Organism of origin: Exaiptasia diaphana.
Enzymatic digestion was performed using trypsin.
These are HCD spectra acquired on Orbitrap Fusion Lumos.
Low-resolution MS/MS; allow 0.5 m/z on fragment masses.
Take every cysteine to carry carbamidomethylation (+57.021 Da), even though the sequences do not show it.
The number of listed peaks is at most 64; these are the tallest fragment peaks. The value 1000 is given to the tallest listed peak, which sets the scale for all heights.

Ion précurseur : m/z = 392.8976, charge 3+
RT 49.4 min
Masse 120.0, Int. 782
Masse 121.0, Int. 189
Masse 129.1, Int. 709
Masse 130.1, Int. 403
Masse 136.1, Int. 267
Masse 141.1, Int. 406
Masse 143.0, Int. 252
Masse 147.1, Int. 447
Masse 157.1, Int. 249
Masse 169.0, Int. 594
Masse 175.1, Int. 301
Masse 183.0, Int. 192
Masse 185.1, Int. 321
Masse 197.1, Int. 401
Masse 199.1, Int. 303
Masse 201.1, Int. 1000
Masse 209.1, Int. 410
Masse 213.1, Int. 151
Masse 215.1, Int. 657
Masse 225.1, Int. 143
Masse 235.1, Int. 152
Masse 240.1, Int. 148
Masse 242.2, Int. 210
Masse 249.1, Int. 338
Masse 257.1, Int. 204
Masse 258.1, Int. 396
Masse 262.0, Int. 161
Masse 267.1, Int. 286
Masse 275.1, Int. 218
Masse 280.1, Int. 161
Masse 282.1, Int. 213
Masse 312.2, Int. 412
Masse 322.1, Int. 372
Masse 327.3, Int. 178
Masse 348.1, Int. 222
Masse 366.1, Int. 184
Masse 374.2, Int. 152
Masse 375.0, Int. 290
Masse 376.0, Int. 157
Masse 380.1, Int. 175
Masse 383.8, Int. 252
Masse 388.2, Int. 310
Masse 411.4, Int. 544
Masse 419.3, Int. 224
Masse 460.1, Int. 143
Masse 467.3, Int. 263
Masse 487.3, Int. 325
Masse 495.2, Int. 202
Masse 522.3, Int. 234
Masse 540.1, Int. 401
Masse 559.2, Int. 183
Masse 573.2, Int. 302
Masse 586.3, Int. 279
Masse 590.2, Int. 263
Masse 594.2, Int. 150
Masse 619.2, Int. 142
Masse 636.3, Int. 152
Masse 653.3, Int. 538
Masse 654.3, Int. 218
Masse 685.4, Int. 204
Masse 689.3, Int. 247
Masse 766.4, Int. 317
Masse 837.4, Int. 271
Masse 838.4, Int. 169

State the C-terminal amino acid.
That is arginine (R).

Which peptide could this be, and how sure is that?
1) EIPAIIEHVR [99%]

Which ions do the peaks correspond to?
215.1: a2, 653.3: y5, 312.2: y8^3+ or a3, 540.1: y4, 322.1: b3-H2O, 766.4: y6 or b7, 175.1: y1, 837.4: y7, 383.8: y6^2+ or b7^2+, 157.1: y1-H2O, 522.3: y4-H2O, 419.3: y7^2+, 654.3: y5 isotope, 257.1: y2-NH3, 327.3: y5^2+, 838.4: y7 isotope, 280.1: y7^3+, 636.3: y5-NH3